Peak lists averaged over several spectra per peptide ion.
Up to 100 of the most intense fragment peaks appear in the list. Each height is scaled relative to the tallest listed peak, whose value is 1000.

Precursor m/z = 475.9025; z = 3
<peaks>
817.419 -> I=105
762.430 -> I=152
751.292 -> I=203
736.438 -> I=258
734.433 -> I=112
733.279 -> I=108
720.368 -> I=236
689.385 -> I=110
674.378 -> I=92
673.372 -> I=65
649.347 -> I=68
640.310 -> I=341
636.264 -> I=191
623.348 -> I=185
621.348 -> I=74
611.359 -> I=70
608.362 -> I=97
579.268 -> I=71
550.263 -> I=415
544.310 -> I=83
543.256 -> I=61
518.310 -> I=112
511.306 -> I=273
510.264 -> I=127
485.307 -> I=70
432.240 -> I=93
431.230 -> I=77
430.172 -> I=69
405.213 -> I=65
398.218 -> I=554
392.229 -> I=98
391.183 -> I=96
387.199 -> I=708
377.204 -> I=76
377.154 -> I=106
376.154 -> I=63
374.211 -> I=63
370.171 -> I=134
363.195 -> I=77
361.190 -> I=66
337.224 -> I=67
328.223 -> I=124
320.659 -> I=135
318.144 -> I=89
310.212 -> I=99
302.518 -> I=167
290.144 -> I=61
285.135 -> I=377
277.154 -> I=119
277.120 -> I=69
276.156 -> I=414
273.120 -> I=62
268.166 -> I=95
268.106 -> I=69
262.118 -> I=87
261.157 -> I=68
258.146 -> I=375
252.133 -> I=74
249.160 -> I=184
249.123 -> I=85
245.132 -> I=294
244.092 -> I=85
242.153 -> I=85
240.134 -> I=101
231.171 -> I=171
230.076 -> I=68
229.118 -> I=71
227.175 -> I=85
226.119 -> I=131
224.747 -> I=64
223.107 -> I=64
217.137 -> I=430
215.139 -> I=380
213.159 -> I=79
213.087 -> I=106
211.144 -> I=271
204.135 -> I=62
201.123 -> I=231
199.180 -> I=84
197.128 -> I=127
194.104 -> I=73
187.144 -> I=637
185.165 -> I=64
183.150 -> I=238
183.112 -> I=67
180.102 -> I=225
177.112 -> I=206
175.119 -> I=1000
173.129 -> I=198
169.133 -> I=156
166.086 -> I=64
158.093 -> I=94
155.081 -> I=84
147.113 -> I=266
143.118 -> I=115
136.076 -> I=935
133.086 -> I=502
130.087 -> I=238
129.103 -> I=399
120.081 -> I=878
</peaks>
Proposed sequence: TLLYAIN(deam)GGMDEK
Estimated probability: 0.99
Monoisotopic mass: 1424.6857 Da
Matched intensity: 27%
Bond coverage: 7 of 12
Marked peaks:
imm. Y 136.076
a2 187.144
y2 276.156
y1-H2O 129.103
b2 215.139
y2-H2O 258.146
y1 147.113
y1-NH3 130.087
y7 751.292
y6 636.264
b2-H2O 197.128
b3 328.223
y2 M+1 277.154
y7-H2O 733.279
b3-H2O 310.212
y3 391.183
b5-H2O 544.310
int N(deam)GG 230.076
y7^2 376.154

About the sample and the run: In terms of species, the sample is from Escherichia coli. Tandem mass spectra were obtained by HCD.